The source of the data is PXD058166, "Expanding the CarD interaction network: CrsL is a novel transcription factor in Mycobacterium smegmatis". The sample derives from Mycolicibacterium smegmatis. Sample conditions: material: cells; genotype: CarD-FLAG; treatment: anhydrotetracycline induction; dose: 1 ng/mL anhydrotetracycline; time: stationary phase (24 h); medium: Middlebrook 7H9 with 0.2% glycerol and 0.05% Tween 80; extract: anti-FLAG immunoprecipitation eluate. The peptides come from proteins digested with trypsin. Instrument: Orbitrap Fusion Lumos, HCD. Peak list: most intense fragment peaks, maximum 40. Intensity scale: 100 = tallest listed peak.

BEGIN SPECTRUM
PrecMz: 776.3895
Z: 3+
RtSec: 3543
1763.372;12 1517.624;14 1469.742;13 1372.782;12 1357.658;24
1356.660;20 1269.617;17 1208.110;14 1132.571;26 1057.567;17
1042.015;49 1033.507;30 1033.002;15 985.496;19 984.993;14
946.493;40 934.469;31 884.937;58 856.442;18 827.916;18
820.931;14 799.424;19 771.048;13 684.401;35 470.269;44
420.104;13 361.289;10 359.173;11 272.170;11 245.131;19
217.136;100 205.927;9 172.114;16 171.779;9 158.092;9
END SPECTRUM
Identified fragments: 158.092 is y1-NH3+; 217.136 is a2+; 245.131 is b2+; 272.170 is y2+; 359.173 is b3+; 470.269 is y4+; 684.401 is y6+; 799.424 is y7+; 827.916 is y14++; 884.937 is y15++; 934.469 is y16++; 946.493 is y8+; 984.993 is y17++; 985.496 is y17++ M+1; 1033.002 is y18-H2O++; 1033.507 is y18-NH3++; 1042.015 is y18++; 1132.571 is y9+; 1269.617 is y10+; 1356.660 is y11+; 1357.658 is y11+ M+1; 1469.742 is y12+
Ranked matches:
  MLNTVNGQISHWFDTLPTPR: almost certain, 99%
Calculated monoisotopic mass: 2326.1528 Da
Neutral mass: 2326.147 Da
Order not shown by the fragments: M1-L2, G7-Q8, T15-L16, P17-T18, P19-R20